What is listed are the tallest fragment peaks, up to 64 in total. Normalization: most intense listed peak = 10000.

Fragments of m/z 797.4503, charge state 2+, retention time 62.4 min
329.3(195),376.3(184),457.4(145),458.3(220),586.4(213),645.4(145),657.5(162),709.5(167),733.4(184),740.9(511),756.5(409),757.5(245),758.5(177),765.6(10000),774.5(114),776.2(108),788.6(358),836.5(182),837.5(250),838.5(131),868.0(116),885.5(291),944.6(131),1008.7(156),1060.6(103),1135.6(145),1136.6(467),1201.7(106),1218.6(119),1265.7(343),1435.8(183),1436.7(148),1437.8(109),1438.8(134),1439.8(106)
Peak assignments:
m/z 376.3: y1 +K[TMT6plex]
m/z 709.5: y4 +SM[Oxidation]V
m/z 1265.7: y9
m/z 586.4: b3 +[TMT6plex]-VQE
m/z 657.5: b4 +A
m/z 756.5: b5 +V
m/z 885.5: b6 +E
m/z 1218.6: b9 +SM[Oxidation]V
m/z 458.3: y2-NH3
m/z 788.6: prec-H2O++
m/z 757.5: b5 isotope
Candidate sequences: {"[TMT6plex]-VQEAVESM[Oxidation]VK[TMT6plex]": "fairly high, 90%"}
Modified residues: a TMT 6/10/11-plex tag on the N-terminus, oxidation on M8 and a TMT 6/10/11-plex tag on K10
Chemical formula: C63[13C]8H122N14[15N]2O22S
Calculated mass: 1592.8849 Da
Precursor error: +0.7 ppm
Intensity explained: 16%
Backbone bonds with an ion: 6 of 9
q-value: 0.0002
Taxon: Homo sapiens
Precursor neutral mass: 1592.886 Da

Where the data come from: The biological material was derived from Homo sapiens. enzyme=trypsin. The peptide ions were fragmented by CID; the mass spectrometer was Orbitrap Fusion Lumos. The fragment scans are low resolution (about ±0.5 m/z).